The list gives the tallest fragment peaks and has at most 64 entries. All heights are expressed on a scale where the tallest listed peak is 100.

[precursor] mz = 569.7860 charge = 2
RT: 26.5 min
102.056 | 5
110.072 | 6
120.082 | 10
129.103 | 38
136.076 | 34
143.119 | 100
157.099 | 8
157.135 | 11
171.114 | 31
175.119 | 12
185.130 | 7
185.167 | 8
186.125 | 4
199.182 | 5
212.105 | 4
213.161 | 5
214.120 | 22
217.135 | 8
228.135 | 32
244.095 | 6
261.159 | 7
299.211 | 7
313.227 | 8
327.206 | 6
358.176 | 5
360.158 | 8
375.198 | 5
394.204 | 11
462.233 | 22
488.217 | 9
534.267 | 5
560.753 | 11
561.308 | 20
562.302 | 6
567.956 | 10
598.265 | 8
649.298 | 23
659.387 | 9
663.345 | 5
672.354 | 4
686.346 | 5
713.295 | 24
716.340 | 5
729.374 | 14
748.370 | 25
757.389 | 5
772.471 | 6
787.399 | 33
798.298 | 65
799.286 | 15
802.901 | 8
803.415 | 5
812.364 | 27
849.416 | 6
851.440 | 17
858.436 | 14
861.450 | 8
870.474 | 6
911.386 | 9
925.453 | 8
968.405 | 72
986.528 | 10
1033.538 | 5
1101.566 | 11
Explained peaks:
mz,ion
175.12,y1 +R
598.27,y4 +EFM(ox)
713.30,y5 +D
812.36,y6 +V
925.45,y7 +I
214.12,b3 +GGV
327.21,b4 +I
534.27,y4-CH4SO
649.30,y5-CH4SO
748.37,y6-CH4SO
861.45,y7-CH4SO
186.13,a3
299.21,a4
102.06,imm E
120.08,imm F
Peptide matches:
- GGVIVDEFM(ox)R (0.90)
Modified residues: oxidation on M9
Elemental formula: C49H79N13O16S
Explained intensity: 20%
Protein: Pyridine nucleotide-disulfide oxidoreductase (C3Y92_14575, A0A4P6HMG7)
Protein positions: 272-281
Order not fixed by the main ion series: G1-V3, E7-M9

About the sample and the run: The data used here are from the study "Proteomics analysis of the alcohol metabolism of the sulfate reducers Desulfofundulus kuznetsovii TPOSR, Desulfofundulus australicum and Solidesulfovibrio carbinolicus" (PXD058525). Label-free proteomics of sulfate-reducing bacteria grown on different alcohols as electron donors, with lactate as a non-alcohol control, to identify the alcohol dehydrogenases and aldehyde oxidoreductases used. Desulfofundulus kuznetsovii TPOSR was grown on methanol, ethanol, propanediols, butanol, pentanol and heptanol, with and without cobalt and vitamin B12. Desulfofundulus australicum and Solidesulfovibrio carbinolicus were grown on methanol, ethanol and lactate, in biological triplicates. Recorded for this sample: material: cells; genotype: wild type; treatment: electron donor: methanol; dose: 20 mM; medium: sulfate basal medium with cobalt and vitamin B12; time: mid-exponential phase. Digested with trypsin. For these measurements the instrument was Orbitrap Exploris 480 and fragmentation was done by HCD.